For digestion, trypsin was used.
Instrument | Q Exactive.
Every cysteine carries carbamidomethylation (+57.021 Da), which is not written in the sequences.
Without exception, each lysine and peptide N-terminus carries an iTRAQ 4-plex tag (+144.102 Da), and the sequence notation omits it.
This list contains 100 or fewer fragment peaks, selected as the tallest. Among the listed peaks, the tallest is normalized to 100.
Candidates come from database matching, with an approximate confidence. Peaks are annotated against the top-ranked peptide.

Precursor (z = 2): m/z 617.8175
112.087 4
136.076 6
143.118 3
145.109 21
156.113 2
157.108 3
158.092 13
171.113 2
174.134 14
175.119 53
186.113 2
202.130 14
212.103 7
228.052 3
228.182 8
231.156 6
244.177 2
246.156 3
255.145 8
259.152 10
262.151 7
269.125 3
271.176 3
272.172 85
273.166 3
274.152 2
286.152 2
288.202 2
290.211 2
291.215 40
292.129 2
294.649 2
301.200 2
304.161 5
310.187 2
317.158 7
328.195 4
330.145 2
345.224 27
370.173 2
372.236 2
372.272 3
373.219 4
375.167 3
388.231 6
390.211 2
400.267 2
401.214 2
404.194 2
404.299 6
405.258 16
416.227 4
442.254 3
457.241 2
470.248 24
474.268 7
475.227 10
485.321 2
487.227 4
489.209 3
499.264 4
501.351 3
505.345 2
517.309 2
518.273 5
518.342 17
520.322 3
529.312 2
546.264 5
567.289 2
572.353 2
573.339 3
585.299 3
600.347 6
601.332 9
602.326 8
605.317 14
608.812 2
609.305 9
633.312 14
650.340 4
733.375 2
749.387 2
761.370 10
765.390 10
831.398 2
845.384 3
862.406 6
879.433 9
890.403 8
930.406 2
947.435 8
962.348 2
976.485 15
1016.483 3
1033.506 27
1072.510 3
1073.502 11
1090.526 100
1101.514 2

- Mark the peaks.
  * 175.119 = y1
* 288.202 = y2
* 345.224 = y3
* 474.268 = y4
* 602.326 = y5
* 765.390 = y6
* 879.433 = y7
* 976.485 = y8
* 1033.506 = y9
* 202.130 = b1
* 259.152 = b2
* 470.248 = b4
* 633.312 = b5
* 761.370 = b6
* 947.435 = b8
* 157.108 = y1-H2O
* 158.092 = y1-NH3
* 271.176 = y2-NH3
* 328.195 = y3-NH3
* 457.241 = y4-NH3
* 585.299 = y5-NH3
* 862.406 = y7-NH3
* 1016.483 = y9-NH3
* 930.406 = b8-NH3
* 174.134 = a1
* 231.156 = a2
* 442.254 = a4
* 605.317 = a5
* 733.375 = a6
* 608.812 = prec-H2O(2+)
* 609.305 = prec-NH3(2+)
* 269.125 = internal GPN
* 375.167 = internal PNY
* 112.087 = imm(R-NH3)
* 136.076 = imm(Y)
* 145.109 = tag ion

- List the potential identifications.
  GGPNYQEGLR
Confidence in the match: 99%

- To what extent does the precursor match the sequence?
  Against the calculated m/z of 617.8185, the error is -1.6 ppm.

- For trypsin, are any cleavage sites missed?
  No missed sites.

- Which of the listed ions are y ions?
  y1, y2, y3, y4, y5, y6, y7, y8 and y9.

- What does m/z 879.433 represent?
  The peak at m/z 879.433 is assigned to y7, which represents the last 7 residues (NYQEGLR), charge 1+.